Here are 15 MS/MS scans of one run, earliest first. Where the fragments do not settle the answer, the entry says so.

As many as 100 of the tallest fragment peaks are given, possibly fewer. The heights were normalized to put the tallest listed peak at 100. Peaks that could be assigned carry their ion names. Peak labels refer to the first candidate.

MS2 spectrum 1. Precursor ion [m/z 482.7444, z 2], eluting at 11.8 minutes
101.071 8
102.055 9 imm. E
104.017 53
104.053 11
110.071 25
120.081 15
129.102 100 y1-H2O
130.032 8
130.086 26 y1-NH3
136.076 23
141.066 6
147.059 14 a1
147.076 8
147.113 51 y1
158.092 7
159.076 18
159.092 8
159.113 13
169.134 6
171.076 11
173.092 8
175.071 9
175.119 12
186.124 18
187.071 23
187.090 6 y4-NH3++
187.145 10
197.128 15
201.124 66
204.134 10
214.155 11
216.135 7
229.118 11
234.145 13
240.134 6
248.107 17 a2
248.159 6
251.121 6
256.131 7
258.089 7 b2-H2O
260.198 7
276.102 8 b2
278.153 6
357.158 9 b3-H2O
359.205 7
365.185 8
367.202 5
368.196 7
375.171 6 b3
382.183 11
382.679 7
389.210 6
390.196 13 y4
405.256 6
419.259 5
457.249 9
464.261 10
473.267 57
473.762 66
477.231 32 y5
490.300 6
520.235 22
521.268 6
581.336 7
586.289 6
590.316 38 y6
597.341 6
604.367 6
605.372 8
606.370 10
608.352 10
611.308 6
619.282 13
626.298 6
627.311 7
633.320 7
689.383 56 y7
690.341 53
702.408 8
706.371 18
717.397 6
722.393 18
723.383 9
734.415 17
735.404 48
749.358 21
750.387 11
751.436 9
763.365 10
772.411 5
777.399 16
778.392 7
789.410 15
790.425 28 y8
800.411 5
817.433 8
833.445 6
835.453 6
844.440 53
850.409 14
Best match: C[+71.0371]TVLSGGEK 0.90

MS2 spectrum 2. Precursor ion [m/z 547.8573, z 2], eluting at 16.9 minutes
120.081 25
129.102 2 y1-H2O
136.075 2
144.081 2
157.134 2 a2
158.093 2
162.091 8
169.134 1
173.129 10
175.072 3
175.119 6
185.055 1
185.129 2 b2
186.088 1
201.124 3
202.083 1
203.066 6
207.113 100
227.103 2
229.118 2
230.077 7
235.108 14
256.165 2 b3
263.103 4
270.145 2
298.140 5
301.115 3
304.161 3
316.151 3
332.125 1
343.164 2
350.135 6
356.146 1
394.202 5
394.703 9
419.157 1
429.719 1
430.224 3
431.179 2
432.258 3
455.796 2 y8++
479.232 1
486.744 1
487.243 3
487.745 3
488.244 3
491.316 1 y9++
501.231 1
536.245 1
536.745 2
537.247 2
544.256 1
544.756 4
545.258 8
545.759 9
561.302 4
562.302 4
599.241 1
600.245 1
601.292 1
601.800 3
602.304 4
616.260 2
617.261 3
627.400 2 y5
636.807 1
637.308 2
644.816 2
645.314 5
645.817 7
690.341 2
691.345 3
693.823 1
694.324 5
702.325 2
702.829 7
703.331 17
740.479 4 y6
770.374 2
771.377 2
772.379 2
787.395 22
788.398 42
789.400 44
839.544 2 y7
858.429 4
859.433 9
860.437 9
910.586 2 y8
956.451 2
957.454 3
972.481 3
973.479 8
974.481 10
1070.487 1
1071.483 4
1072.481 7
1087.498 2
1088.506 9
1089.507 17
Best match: LAAVINRPIK 0.90
Molecular formula: C50H91N15O12
Calculated mass: 1093.6972 Da
Explained intensity: 3%
Order not shown by the fragments: N6-K10

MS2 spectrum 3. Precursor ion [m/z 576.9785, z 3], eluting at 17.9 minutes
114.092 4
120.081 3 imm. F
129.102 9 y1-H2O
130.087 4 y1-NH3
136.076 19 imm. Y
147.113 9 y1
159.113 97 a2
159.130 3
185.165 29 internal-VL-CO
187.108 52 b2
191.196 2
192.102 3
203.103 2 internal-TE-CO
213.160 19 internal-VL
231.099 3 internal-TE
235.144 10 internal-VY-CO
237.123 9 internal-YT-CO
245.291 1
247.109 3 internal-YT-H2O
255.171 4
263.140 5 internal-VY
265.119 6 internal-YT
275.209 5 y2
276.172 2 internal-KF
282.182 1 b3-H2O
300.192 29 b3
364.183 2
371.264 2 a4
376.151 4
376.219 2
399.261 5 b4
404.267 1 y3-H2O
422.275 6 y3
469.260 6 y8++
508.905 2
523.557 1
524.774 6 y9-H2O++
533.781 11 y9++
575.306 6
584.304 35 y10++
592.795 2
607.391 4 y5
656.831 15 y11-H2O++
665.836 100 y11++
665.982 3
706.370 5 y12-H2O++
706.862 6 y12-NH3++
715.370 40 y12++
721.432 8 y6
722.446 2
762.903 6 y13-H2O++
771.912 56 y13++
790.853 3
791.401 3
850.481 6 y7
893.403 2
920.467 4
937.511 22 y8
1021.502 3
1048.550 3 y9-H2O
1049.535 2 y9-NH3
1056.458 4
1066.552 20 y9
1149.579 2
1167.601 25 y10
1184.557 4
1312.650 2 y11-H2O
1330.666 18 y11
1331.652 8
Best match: SVLVYTESENGKFKK 0.99
Molecular formula: C78H125N19O25
Calculated mass: 1727.9094 Da
Explained intensity: 91%
Order not shown by the fragments: S1-V2, G11-K12

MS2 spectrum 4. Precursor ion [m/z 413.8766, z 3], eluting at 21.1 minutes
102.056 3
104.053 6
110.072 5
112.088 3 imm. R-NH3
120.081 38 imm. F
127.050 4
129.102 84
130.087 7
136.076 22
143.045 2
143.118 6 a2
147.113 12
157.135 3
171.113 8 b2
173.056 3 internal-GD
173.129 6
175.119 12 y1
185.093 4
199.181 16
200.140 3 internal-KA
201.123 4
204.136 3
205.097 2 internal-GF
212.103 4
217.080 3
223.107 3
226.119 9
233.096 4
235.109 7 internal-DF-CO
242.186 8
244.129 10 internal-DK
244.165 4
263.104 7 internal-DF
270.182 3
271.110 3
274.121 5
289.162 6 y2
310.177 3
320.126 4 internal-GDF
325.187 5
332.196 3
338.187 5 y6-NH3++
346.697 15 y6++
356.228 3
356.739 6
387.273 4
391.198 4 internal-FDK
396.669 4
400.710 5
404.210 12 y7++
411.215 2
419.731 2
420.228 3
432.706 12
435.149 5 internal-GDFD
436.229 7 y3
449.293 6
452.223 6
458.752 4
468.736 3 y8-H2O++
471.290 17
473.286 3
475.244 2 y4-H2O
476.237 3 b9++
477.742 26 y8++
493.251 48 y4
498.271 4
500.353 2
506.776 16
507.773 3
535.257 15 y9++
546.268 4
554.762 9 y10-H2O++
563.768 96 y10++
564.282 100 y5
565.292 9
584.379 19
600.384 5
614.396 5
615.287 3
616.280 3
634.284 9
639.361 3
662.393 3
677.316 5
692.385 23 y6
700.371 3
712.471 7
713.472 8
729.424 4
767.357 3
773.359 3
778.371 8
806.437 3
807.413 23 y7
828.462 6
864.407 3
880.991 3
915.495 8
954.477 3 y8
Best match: IGDFDKAGFNR 0.99
Molecular formula: C55H82N16O17
Calculated mass: 1238.6044 Da
Explained intensity: 52%
Order not shown by the fragments: none

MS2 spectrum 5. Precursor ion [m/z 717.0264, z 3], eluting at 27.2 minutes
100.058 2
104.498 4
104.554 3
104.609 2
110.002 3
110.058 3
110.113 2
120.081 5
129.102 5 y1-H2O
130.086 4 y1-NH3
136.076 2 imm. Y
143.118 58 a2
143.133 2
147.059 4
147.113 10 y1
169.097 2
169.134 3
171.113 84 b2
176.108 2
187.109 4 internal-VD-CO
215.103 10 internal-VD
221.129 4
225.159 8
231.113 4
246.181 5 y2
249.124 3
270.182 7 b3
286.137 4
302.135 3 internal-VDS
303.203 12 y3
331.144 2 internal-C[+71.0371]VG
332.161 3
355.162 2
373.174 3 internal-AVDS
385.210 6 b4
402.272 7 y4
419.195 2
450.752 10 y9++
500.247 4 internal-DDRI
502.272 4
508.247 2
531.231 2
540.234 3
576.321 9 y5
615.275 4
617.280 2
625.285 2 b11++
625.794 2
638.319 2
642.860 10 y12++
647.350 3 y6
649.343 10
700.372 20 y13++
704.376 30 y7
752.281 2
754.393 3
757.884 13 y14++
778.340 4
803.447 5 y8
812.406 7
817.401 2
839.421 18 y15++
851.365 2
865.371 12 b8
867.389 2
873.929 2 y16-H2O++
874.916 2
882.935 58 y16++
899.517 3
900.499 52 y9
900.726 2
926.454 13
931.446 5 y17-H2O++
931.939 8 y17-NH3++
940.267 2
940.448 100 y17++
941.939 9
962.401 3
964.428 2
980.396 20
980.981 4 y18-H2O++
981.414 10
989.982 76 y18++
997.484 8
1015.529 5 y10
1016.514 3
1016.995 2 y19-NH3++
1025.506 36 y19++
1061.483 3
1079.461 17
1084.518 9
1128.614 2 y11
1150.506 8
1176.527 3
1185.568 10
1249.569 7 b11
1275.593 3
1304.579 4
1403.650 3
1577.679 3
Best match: VAVDSYDDRIDPVGAC[+71.0371]VGVK 0.90

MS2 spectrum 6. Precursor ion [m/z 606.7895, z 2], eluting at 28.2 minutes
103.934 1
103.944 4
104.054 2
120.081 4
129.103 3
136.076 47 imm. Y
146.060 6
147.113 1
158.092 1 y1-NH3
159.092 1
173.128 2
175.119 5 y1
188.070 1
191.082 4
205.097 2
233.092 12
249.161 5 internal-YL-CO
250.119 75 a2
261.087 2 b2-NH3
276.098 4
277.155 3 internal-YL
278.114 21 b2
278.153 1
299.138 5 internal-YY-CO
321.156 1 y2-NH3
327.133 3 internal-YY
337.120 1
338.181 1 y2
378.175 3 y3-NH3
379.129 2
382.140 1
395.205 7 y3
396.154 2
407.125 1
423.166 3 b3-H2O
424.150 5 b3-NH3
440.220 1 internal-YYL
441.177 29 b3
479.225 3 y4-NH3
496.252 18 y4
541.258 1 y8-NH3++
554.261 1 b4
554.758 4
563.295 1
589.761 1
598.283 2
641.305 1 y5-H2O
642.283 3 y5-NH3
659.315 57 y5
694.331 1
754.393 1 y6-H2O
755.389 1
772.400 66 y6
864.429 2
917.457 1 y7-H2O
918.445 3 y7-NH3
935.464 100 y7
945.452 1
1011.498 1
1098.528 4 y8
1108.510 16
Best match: NYYLYTGYR 0.99
Molecular formula: C58H77N13O16
Calculated mass: 1211.5611 Da
Explained intensity: 85%
Order not shown by the fragments: none

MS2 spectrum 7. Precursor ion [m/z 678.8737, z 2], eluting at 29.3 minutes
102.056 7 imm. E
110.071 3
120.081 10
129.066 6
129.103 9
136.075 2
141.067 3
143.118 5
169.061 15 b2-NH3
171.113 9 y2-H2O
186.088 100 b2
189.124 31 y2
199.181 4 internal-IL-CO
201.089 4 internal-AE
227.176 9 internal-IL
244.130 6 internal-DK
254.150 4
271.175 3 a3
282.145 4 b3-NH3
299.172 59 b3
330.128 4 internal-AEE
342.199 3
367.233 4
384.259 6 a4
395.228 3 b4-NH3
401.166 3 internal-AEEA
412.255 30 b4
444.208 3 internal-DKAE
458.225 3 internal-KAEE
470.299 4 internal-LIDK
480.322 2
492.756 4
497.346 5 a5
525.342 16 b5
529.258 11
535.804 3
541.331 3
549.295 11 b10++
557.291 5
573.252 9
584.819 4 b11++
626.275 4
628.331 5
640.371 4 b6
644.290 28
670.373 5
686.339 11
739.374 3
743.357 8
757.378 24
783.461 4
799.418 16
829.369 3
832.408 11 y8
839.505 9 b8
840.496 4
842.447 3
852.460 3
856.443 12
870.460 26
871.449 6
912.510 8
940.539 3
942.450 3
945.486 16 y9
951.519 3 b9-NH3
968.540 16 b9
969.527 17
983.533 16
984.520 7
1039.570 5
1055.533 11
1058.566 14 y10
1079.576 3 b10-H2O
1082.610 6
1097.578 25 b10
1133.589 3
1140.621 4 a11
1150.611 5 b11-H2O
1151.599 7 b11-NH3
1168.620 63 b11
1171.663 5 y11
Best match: GQILIDKAEEAVA 0.99
Molecular formula: C59H101N15O21
Calculated mass: 1355.7296 Da
Explained intensity: 61%
Order not shown by the fragments: G1-Q2, K7-A8, V12-A13

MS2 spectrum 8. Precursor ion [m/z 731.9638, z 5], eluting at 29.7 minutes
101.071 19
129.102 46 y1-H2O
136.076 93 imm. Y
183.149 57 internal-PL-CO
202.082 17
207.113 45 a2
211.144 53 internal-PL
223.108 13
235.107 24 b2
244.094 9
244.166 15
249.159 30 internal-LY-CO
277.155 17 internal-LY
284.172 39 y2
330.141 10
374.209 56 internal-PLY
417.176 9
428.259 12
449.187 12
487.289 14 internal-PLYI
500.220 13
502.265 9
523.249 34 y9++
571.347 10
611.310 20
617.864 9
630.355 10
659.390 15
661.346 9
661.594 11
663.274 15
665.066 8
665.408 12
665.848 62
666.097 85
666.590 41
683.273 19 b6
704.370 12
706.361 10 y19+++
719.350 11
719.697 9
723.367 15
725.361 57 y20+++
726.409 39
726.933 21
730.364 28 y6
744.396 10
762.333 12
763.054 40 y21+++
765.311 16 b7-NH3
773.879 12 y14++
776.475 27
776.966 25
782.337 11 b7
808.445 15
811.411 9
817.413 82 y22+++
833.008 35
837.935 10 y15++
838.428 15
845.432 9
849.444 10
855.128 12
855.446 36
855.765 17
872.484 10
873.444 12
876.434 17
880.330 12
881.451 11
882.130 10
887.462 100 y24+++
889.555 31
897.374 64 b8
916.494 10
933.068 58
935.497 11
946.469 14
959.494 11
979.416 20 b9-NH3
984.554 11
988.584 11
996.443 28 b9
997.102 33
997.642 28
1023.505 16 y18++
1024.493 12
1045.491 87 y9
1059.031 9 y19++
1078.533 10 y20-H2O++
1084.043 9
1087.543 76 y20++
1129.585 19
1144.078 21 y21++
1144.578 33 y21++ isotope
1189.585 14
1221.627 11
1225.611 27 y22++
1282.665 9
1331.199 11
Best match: AYYNGNVDVPLYIGAEEIKTGNTKPMSPPHDHK 0.90
Molecular formula: C163H247N43O51S
Calculated mass: 3654.7777 Da
Explained intensity: 53%
Order not shown by the fragments: A1-Y2, Y3-N6, P10-L11, E16-I18, T20-K24, P25-S27, P28-D31, H32-K33

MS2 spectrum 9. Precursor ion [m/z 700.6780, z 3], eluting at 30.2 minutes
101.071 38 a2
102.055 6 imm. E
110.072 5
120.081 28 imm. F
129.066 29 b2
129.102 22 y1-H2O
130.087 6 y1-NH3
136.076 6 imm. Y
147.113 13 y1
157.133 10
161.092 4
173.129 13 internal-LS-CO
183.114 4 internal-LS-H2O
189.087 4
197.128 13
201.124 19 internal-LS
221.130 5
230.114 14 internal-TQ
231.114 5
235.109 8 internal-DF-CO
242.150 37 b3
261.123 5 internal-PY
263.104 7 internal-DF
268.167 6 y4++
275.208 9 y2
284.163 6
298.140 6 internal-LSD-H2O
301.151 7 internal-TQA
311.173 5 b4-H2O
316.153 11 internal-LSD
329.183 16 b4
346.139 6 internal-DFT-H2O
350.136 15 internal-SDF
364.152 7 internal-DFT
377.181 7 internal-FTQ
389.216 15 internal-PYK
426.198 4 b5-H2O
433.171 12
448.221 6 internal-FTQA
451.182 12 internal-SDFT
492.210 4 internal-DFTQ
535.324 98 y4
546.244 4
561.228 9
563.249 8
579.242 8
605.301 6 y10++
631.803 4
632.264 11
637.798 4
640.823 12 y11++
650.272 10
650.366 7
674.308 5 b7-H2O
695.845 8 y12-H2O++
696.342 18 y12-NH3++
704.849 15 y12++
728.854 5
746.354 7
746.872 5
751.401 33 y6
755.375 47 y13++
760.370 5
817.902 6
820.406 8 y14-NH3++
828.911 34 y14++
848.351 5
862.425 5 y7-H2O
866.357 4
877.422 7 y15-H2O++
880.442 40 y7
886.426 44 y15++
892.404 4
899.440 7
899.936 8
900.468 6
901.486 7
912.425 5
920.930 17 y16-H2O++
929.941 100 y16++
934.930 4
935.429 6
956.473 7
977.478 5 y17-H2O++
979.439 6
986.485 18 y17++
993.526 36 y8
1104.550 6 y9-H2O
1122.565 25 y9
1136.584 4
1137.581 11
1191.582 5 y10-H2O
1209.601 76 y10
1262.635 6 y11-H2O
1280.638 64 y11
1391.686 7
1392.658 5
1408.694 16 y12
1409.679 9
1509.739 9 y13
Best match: GALSDFTQASELETDPYKK 0.99
Molecular formula: C92H142N22O34
Calculated mass: 2099.0059 Da
Explained intensity: 82%
Order not shown by the fragments: G1-A2, T14-D15, P16-Y17

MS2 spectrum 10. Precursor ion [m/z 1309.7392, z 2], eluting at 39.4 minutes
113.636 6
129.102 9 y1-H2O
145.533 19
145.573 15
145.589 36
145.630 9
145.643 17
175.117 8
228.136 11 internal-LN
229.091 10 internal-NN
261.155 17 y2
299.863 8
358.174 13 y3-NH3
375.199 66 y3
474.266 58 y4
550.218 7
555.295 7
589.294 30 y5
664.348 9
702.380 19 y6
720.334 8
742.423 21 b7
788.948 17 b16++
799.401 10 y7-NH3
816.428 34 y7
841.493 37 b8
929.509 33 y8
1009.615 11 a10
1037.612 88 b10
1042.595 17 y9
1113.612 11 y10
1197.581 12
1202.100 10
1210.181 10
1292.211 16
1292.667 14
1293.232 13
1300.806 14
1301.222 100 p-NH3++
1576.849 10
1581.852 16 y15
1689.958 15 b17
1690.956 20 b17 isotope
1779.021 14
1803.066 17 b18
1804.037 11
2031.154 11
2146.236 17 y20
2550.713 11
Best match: LSSNAIRVPVPNGSLAILNLDVNNK 0.99
Molecular formula: C114H196N34O36
Calculated mass: 2617.4551 Da
Explained intensity: 70%
Order not shown by the fragments: L1-A5, I6-R7, P9-V10, P11-L15, N24-K25

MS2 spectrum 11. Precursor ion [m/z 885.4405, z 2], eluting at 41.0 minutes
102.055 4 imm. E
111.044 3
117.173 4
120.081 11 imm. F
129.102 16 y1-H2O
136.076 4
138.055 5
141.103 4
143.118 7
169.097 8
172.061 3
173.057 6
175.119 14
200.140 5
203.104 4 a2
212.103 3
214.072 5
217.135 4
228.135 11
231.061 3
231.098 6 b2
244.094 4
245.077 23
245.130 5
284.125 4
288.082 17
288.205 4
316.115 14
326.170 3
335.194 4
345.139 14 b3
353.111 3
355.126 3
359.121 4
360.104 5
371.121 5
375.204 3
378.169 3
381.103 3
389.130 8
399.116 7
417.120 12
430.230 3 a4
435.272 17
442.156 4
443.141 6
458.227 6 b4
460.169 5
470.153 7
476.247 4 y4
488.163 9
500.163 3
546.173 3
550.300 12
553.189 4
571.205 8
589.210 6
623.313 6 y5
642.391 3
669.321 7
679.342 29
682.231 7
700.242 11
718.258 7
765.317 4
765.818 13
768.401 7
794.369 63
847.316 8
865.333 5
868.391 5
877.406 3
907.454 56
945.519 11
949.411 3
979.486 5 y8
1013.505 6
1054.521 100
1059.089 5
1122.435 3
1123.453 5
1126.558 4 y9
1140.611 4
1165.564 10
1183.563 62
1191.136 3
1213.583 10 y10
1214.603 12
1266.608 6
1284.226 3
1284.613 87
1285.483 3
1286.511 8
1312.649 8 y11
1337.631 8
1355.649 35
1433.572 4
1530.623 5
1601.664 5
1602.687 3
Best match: TENIVSFENIFNQSK 0.90
Molecular formula: C78H120N20O27
Calculated mass: 1768.8632 Da
Explained intensity: 10%
Order not shown by the fragments: T1-E2, E8-I10, N12-K15
Probably mixed in: GDDEATEFIDEDFLR, 2+, precursor 886.39. Ions: 173.057 b2, 175.119 y1, 288.082 b3, 288.205 y2, 435.272 y3, 488.163 b5, 550.300 y4, 589.210 b6, 679.342 y5, 718.258 b7, 794.369 y6, 907.454 y7, 1054.521 y8, 1183.563 y9, 1284.613 y10, 1355.649 y11

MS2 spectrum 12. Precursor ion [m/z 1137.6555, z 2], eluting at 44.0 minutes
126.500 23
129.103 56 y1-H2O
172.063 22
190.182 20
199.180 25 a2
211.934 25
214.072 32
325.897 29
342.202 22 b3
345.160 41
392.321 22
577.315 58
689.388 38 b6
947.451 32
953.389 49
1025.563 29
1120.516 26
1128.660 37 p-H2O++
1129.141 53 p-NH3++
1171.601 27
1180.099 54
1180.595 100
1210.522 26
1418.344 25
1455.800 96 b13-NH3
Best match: LIDFTVALDKLDKIGVEGVTK 0.60

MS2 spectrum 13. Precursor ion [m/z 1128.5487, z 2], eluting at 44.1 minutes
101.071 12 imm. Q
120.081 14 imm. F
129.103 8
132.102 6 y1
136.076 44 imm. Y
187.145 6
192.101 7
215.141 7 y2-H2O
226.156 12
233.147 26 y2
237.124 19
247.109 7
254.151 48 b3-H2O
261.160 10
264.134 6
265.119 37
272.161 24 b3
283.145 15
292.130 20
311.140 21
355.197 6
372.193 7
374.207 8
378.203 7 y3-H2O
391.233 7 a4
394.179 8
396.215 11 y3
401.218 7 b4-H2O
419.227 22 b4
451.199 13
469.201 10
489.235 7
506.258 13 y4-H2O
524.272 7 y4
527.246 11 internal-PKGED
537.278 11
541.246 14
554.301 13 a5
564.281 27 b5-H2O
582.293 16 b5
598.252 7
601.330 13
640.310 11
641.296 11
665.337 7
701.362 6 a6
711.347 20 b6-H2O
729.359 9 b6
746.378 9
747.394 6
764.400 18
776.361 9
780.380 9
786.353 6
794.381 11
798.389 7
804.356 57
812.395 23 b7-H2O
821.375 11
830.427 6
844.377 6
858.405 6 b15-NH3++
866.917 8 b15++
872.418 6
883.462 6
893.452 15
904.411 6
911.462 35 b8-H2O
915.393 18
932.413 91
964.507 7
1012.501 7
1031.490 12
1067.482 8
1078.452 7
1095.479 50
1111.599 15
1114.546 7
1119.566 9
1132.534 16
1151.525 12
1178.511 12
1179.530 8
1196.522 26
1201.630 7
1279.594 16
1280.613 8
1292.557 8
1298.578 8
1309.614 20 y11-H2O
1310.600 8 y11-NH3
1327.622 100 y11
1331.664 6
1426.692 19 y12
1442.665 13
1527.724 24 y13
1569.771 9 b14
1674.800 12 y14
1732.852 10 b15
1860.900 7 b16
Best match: GTIFYFTVPKGEDNYQYTL 0.99
Molecular formula: C107H150N22O32
Calculated mass: 2255.0787 Da
Explained intensity: 43%
Order not shown by the fragments: G1-I3, P9-N14

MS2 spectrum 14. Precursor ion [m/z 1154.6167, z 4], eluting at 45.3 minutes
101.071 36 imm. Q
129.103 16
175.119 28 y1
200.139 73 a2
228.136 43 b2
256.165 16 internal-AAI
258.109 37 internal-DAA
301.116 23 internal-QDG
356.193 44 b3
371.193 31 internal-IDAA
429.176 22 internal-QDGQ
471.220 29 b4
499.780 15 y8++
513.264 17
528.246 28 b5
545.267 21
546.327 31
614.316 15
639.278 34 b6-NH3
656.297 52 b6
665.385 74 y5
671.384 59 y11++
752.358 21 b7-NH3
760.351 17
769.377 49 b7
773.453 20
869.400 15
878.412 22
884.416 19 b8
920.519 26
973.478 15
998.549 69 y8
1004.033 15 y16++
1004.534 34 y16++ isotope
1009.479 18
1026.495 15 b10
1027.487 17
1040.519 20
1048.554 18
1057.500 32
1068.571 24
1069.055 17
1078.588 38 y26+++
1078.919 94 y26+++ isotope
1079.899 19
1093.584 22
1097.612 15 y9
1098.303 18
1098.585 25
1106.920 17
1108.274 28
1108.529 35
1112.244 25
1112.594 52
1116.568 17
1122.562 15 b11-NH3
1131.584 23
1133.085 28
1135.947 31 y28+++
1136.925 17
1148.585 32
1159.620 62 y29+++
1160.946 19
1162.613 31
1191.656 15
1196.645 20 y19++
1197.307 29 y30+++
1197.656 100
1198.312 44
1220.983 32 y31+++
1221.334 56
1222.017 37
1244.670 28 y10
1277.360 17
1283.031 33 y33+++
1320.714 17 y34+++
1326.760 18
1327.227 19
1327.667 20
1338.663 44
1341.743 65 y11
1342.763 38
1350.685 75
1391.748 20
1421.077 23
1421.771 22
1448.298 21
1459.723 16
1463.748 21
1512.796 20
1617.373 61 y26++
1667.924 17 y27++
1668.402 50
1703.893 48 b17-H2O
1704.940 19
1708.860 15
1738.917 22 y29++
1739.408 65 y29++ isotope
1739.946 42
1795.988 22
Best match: NLQDGQIDAAIAATPLEIEFIKEKPLYYEPFVGYIPKQHR 0.99
Molecular formula: C215H328N52O61
Calculated mass: 4614.4163 Da
Explained intensity: 50%
Order not shown by the fragments: N1-L2, P15-I21, K22-K24, P25-E29, G33-I35, P36-H39
Probably mixed in: MAFNGEVSTKNDAATFAMNLGMNQFNISQALK, 3+, precursor 1155.22. Ions: 546.327 y5, 773.453 y7, 920.519 y8, 1350.685 y12, 1708.860 y15

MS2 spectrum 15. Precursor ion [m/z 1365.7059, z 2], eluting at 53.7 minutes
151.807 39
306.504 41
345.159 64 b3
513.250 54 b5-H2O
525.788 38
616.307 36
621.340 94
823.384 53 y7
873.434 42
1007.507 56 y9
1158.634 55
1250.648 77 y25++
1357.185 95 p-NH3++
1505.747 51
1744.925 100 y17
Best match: VMNVSVGGELPAAAEKAVLAAAEEFEK 0.60

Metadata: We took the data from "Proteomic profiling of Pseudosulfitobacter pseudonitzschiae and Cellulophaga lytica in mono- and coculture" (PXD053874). Organisms in this study: Cellulophaga lytica and Pseudosulfitobacter pseudonitzschiae. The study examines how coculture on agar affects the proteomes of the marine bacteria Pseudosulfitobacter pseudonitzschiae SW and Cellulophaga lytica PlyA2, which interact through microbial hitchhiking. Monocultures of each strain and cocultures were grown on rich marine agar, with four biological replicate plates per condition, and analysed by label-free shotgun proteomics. Proteins were proteolysed with trypsin. Which instrument and fragmentation? Orbitrap Exploris 480 and HCD.